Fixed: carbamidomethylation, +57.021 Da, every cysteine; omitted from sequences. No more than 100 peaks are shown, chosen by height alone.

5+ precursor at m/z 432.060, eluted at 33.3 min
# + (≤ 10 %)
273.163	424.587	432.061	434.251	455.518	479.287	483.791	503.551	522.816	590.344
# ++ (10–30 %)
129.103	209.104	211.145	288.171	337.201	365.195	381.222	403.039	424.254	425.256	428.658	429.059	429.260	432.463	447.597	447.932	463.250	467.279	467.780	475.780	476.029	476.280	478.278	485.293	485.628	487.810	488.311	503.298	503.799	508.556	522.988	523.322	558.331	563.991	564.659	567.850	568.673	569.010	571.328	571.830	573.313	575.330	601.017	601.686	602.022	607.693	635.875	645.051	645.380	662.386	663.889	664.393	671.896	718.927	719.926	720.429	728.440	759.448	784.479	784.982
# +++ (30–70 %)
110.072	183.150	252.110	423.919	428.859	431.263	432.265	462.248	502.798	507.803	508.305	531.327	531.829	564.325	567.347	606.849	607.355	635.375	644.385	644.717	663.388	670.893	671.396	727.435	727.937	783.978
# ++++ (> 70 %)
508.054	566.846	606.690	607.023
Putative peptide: KPIGGHILAHASTTRISLRK - probable, 90%
PTMs: none; Matched intensity: 67%; Bond coverage: 10 of 19; Protein match: Meiotic recombination protein DMC1/LIM15 homolog (DMC1, Q14565); Protein's organism: Homo sapiens; Observed mass: 2155.264 Da; Stretches of unproven order: K1-P2, T13-K20
Interpreted peaks: 110.072 (Imm-H); 129.103 (y1-H2O); 183.150 (internal PI-CO); 209.104 (internal AH); 211.145 (internal PI); 252.110 (internal GGH); 365.195 (internal IGGH); 423.919 (y11^3+); 424.254 (y11^3+ iso1); 424.587 (y11^3+ iso2); 428.658 (p-NH3^5+); 428.859 (p-NH3^5+ iso1); 429.059 (p-NH3^5+ iso2); 429.260 (p-NH3^5+ iso3); 432.061 (p^5+); 447.597 (y12^3+); 447.932 (y12^3+ iso1); 462.248 (internal PIGGH); 463.250 (internal PIGGH iso1); 485.293 (y13^3+); 485.628 (y13^3+ iso1); 487.810 (y8^2+); 488.311 (y8^2+ iso1); 522.816 (y9-NH3^2+); 522.988 (y14^3+); 523.322 (y14^3+ iso1); 531.327 (y9^2+); 531.829 (y9^2+ iso1); 558.331 (y10-NH3^2+); 566.846 (y10^2+); 567.347 (y10^2+ iso1); 567.850 (y10^2+ iso2); 568.673 (y15^3+); 569.010 (y15^3+ iso1); 573.313 (b6-NH3); 575.330 (internal PIGGHI); 590.344 (b6); 606.690 (y17^3+); 607.023 (y17^3+ iso1); 607.355 (y17^3+ iso2); 607.693 (y17^3+ iso3); 635.375 (y11^2+); 635.875 (y11^2+ iso1); 644.385 (y18^3+); 644.717 (y18^3+ iso1); 645.051 (y18^3+ iso2); 645.380 (y18^3+ iso3); 662.386 (y12-NH3^2+); 670.893 (y12^2+); 671.396 (y12^2+ iso1); 671.896 (y12^2+ iso2); 718.927 (y13-NH3^2+); 727.435 (y13^2+); 727.937 (y13^2+ iso1); 728.440 (y13^2+ iso2); 783.978 (y14^2+); 784.479 (y14^2+ iso1); 784.982 (y14^2+ iso2)

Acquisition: This one is from Homo sapiens. For digestion, trypsin was used. Fragmentation by HCD.